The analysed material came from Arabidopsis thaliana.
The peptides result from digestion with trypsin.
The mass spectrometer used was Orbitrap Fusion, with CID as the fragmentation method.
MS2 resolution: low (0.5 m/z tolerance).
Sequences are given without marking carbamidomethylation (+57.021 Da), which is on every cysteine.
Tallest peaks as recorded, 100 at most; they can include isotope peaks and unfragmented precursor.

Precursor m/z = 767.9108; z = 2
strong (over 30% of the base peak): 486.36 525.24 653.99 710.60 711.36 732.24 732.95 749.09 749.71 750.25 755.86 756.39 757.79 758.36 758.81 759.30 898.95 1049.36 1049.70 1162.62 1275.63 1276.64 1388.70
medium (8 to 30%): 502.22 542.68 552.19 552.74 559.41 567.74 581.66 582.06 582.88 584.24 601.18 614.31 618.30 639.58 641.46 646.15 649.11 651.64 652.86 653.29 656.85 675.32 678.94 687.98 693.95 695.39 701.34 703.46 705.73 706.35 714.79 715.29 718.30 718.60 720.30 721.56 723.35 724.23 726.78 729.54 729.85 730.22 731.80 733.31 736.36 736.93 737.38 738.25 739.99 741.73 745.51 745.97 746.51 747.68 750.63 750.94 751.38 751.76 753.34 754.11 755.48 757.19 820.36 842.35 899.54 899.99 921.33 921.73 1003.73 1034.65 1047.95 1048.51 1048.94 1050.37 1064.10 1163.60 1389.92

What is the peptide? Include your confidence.
YIREEENDLLIK, near certain

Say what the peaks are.
b10 (1275.63) | b11 (1388.70) | b8 (1049.36) | y4 (486.36) | b10 M+1 (1276.64) | b9 (1162.62) | b8^2+ (525.24) | b6 (820.36) | b9 M+1 (1163.60)